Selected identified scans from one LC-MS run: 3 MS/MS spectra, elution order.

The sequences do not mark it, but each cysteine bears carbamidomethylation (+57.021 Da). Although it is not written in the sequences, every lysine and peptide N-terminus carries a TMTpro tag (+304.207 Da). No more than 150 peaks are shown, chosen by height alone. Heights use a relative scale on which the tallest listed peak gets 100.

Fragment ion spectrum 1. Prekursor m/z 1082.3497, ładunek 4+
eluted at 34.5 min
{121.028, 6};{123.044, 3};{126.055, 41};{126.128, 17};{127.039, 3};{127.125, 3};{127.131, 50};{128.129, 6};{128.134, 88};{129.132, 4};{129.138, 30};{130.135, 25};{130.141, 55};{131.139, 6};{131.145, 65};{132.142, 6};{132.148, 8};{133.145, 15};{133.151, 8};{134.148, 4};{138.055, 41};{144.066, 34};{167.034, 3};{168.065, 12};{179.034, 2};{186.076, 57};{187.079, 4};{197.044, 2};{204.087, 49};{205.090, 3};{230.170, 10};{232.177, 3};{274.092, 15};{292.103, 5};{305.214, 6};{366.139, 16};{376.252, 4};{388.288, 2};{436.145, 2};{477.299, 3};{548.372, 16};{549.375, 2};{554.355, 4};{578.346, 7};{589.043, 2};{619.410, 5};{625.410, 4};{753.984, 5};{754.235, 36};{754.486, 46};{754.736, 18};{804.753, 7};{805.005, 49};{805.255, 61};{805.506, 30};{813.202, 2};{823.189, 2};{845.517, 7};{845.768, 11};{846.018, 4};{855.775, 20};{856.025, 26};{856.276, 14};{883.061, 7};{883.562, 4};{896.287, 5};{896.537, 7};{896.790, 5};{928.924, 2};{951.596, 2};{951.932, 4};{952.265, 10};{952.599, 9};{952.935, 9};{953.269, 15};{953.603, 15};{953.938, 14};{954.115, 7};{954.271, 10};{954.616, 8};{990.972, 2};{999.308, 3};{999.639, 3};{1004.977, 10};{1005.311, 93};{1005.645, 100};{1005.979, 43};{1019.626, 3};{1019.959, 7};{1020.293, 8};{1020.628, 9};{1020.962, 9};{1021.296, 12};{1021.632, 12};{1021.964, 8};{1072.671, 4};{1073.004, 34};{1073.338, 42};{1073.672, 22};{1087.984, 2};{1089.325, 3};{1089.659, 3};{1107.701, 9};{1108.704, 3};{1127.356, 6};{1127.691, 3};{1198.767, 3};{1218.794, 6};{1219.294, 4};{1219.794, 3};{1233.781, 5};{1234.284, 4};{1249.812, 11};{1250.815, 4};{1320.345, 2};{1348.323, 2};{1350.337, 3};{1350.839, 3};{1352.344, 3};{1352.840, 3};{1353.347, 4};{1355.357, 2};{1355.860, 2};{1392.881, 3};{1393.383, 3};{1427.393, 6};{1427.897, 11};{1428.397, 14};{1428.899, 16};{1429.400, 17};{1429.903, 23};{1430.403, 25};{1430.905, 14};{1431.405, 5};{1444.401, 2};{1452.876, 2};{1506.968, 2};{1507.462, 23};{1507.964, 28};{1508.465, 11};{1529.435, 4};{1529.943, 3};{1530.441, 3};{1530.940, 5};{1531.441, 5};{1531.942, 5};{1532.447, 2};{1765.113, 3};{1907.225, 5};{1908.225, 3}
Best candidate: ATTPKPQKPTKAPK + O-linked sugar of composition HexNAc2Hex2NeuAc2 (+1312.455 Da) (site open) (probable, 90%)
Measured neutral mass: 4325.370 Da
Fragment matches: tag reporter at 126.128 | tag reporter at 127.125 | tag reporter at 127.131 | tag reporter at 128.129 | tag reporter at 128.134 | tag reporter at 129.132 | tag reporter at 129.138 | tag reporter at 130.135 | tag reporter at 130.141 | tag reporter at 131.139 | tag reporter at 131.145 | tag reporter at 132.142 | tag reporter at 132.148 | tag reporter at 133.145 | tag reporter at 133.151 | tag reporter at 134.148 | HexNAc fragment at 138.055 | HexNAc fragment at 144.066 | HexNAc-2H2O at 168.065 | HexNAc-H2O at 186.076 | HexNAc-H2O iso1 at 187.079 | HexNAc at 204.087 | HexNAc iso1 at 205.090 | NeuAc-H2O at 274.092 | NeuAc at 292.103 | intact tag at 305.214 | HexHexNAc at 366.139 | b1 at 376.252 | b2 at 477.299 | y2 at 548.372 | y2 iso1 at 549.375 | b5^2+ at 554.355 | b3 at 578.346 | b8^3+ at 589.043 | y3 at 619.410 | y6^2+ at 625.410 | Y0^4+ at 754.235 | Y0^4+ iso1 at 754.486 | Y0^4+ iso2 at 754.736 | Y1^4+ at 805.005 | Y1^4+ iso1 at 805.255 | Y1^4+ iso2 at 805.506 | b8^2+ at 883.061 | b8^2+ iso1 at 883.562 | Y0^3+ at 1005.311 | Y0^3+ iso1 at 1005.645 | Y0^3+ iso2 at 1005.979 | Y1^3+ at 1073.004 | Y1^3+ iso1 at 1073.338 | Y1^3+ iso2 at 1073.672 | b5 at 1107.701 | b5 iso1 at 1108.704 | y11^2+ at 1218.794 | y11^2+ iso1 at 1219.294 | y11^2+ iso2 at 1219.794 | b12^2+ at 1233.781 | b12^2+ iso1 at 1234.284 | y6 at 1249.812 | y6 iso1 at 1250.815 | Y0^2+ at 1507.462 | Y0^2+ iso1 at 1507.964 | Y0^2+ iso2 at 1508.465 | b8 at 1765.113 | y9 at 1907.225 | y9 iso1 at 1908.225

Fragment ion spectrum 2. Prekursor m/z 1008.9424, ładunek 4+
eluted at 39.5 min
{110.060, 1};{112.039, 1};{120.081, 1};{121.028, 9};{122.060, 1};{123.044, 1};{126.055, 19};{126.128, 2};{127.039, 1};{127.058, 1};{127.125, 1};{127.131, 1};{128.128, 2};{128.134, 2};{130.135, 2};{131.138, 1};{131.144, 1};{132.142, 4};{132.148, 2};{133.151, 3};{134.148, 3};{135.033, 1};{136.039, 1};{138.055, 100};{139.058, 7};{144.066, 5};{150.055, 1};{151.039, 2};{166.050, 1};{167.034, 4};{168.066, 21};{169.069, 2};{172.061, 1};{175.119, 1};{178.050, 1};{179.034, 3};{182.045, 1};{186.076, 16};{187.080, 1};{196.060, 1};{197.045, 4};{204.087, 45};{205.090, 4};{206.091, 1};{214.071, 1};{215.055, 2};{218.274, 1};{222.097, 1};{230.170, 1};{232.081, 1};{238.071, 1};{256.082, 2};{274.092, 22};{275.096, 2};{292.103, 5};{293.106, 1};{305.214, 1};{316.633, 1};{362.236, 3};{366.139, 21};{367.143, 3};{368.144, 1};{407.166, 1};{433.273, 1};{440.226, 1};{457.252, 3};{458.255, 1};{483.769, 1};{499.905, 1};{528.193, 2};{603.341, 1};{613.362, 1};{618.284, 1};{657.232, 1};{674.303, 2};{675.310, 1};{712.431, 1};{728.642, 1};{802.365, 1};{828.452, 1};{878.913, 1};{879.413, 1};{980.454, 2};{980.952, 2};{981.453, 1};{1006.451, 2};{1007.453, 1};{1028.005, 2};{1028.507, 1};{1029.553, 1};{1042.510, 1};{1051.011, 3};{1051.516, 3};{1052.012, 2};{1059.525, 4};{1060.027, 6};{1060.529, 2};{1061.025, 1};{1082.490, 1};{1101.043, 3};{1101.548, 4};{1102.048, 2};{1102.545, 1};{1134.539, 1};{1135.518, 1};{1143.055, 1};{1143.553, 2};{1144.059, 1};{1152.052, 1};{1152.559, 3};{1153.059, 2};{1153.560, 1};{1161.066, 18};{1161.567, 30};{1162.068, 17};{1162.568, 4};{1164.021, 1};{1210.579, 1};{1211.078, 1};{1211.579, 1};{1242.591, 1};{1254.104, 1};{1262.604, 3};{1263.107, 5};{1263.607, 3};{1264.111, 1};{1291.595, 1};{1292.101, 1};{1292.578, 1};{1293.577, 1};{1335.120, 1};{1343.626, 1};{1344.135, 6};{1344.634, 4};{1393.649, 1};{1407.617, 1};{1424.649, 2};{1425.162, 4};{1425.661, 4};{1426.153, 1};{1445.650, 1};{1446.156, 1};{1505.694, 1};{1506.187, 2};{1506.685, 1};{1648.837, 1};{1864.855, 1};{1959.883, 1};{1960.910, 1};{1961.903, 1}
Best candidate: GPPGVN(HexNAc4Hex5NeuAc1)GTQGFQGCPGQR via the M+1 peak (probable, 90%)
Elemental formula: C156[13C]7H260N32[15N]2O81S | Measured neutral mass: 4031.740 Da (M+1 peak)
Fragment matches: tag reporter at 126.128 | tag reporter at 127.125 | tag reporter at 127.131 | tag reporter at 128.128 | tag reporter at 128.134 | tag reporter at 130.135 | tag reporter at 131.138 | tag reporter at 131.144 | tag reporter at 132.142 | tag reporter at 132.148 | tag reporter at 133.151 | tag reporter at 134.148 | HexNAc fragment at 138.055 | HexNAc fragment iso1 at 139.058 | HexNAc fragment at 144.066 | HexNAc-2H2O at 168.066 | HexNAc-2H2O iso1 at 169.069 | y1 at 175.119 | HexNAc-H2O at 186.076 | HexNAc-H2O iso1 at 187.080 | HexNAc at 204.087 | HexNAc iso1 at 205.090 | HexNAc iso2 at 206.091 | NeuAc-H2O at 274.092 | NeuAc-H2O iso1 at 275.096 | NeuAc at 292.103 | NeuAc iso1 at 293.106 | intact tag at 305.214 | b1 at 362.236 | HexHexNAc at 366.139 | HexHexNAc iso1 at 367.143 | HexHexNAc iso2 at 368.144 | y4 at 457.252 | y4 iso1 at 458.255 | Hex2HexNAc at 528.193 | y6 at 674.303 | y6 iso1 at 675.310 | b5 at 712.431 | y9 at 1006.451 | y9 iso1 at 1007.453 | Y0^2+ at 1059.525 | Y0^2+ iso1 at 1060.027 | Y0^2+ iso2 at 1060.529 | Y0^2+ iso3 at 1061.025 | Y1^2+ at 1161.066 | Y1^2+ iso1 at 1161.567 | Y1^2+ iso2 at 1162.068 | Y1^2+ iso3 at 1162.568 | Y2^2+ at 1262.604 | Y2^2+ iso1 at 1263.107 | Y2^2+ iso2 at 1263.607 | Y2^2+ iso3 at 1264.111 | y12 at 1292.578 | y12 iso1 at 1293.577 | Y4^2+ at 1424.649 | Y4^2+ iso1 at 1425.162 | Y4^2+ iso2 at 1425.661 | Y4^2+ iso3 at 1426.153

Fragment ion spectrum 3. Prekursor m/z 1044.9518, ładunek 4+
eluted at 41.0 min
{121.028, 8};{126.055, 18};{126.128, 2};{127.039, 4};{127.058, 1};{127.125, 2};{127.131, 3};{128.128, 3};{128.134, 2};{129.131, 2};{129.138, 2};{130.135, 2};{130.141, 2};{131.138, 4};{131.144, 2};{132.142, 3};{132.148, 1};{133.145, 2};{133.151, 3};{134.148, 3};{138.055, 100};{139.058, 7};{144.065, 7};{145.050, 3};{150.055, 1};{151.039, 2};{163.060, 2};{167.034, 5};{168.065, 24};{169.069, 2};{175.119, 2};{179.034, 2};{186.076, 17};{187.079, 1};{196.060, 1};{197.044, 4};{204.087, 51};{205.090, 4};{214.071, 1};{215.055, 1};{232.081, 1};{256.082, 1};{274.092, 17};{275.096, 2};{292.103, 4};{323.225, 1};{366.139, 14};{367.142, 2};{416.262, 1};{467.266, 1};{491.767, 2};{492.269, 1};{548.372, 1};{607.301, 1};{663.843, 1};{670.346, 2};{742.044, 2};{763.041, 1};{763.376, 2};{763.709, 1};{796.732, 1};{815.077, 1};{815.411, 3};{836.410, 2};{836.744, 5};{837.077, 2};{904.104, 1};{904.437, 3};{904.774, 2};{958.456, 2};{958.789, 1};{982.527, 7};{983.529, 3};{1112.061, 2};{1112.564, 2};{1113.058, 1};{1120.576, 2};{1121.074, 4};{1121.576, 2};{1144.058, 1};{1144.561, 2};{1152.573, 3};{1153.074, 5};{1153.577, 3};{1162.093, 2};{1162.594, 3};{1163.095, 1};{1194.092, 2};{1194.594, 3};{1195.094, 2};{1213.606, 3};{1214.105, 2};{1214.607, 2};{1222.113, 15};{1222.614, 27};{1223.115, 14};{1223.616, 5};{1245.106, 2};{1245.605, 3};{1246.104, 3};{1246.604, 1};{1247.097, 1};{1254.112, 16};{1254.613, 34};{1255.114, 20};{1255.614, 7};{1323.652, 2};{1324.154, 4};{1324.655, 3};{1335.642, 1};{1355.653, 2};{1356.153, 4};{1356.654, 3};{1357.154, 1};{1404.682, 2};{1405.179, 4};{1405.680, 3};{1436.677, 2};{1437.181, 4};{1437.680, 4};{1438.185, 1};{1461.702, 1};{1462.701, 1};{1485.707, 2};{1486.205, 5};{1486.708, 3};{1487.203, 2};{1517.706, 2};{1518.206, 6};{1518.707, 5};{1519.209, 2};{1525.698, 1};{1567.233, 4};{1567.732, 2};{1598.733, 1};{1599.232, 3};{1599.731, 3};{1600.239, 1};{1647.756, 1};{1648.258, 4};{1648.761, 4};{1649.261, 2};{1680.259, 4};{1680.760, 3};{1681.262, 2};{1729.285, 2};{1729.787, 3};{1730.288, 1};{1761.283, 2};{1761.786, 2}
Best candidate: RGTFTDCALAN(HexNAc3Hex6NeuAc1)M(ox)TEQIR (probable, 90%)
Elemental formula: C160[13C]7H275N31[15N]2O85S2 | Measured neutral mass: 4175.778 Da
Fragment matches: tag reporter at 126.128 | tag reporter at 127.125 | tag reporter at 127.131 | tag reporter at 128.128 | tag reporter at 128.134 | tag reporter at 129.131 | tag reporter at 129.138 | tag reporter at 130.135 | tag reporter at 130.141 | tag reporter at 131.138 | tag reporter at 131.144 | tag reporter at 132.142 | tag reporter at 132.148 | tag reporter at 133.145 | tag reporter at 133.151 | tag reporter at 134.148 | HexNAc fragment at 138.055 | HexNAc fragment iso1 at 139.058 | HexNAc fragment at 144.065 | HexNAc-2H2O at 168.065 | HexNAc-2H2O iso1 at 169.069 | y1 at 175.119 | HexNAc-H2O at 186.076 | HexNAc-H2O iso1 at 187.079 | HexNAc at 204.087 | HexNAc iso1 at 205.090 | NeuAc-H2O at 274.092 | NeuAc-H2O iso1 at 275.096 | NeuAc at 292.103 | HexHexNAc at 366.139 | HexHexNAc iso1 at 367.142 | y3 at 416.262 | b6^2+ at 491.767 | b6^2+ iso1 at 492.269 | b8^2+ at 607.301 | b9^2+ at 663.843 | Y1^3+ at 836.410 | Y1^3+ iso1 at 836.744 | Y1^3+ iso2 at 837.077 | Y2^3+ at 904.104 | Y2^3+ iso1 at 904.437 | Y2^3+ iso2 at 904.774 | b6 at 982.527 | b6 iso1 at 983.529 | Y0^2+ at 1152.573 | Y0^2+ iso1 at 1153.074 | Y0^2+ iso2 at 1153.577 | b8 at 1213.606 | b8 iso1 at 1214.607 | Y1^2+ at 1254.112 | Y1^2+ iso1 at 1254.613 | Y1^2+ iso2 at 1255.114 | Y1^2+ iso3 at 1255.614 | Y2^2+ at 1355.653 | Y2^2+ iso1 at 1356.153 | Y2^2+ iso2 at 1356.654 | Y2^2+ iso3 at 1357.154 | Y3^2+ at 1436.677 | Y3^2+ iso1 at 1437.181 | Y3^2+ iso2 at 1437.680 | Y3^2+ iso3 at 1438.185 | Y4^2+ at 1517.706 | Y4^2+ iso1 at 1518.206 | Y4^2+ iso2 at 1518.707 | Y4^2+ iso3 at 1519.209 | Y5^2+ at 1598.733 | Y5^2+ iso1 at 1599.232 | Y5^2+ iso2 at 1599.731 | Y5^2+ iso3 at 1600.239

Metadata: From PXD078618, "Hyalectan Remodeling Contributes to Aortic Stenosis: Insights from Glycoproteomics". Sample origin: Homo sapiens. Conditions of this sample: material: aortic valve leaflet; extract: guanidine HCl extract, glycopeptide enriched (HILIC-Z); multiplexed groups: control valve, noncalcified and calcified regions of diseased valve, pooled reference. Digestion of the proteins employed trypsin. For these measurements the instrument was Orbitrap Ascend and fragmentation was done by HCD.